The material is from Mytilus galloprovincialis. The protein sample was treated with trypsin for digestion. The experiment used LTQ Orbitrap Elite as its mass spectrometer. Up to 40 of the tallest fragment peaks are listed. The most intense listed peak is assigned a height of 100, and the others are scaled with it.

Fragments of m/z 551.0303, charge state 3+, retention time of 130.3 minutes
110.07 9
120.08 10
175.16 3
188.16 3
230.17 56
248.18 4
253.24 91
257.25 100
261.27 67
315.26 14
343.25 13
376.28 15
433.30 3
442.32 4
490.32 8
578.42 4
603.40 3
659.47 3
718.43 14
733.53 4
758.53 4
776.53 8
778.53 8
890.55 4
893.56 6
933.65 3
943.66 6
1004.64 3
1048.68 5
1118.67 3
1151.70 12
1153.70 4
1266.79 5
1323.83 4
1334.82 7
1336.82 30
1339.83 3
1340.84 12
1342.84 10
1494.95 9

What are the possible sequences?
1. [TMT6plex]-IFIDSIK[TMT6plex]K[TMT6plex], probability 0.95

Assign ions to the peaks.
F immonium = 120.08; intact tag = 230.17; a1 = 315.26; b1 = 343.25; y1 = 376.28; b2 = 490.32; b3 = 603.40; b4 = 718.43; y2 = 733.53; y4 = 933.65; y5 = 1048.68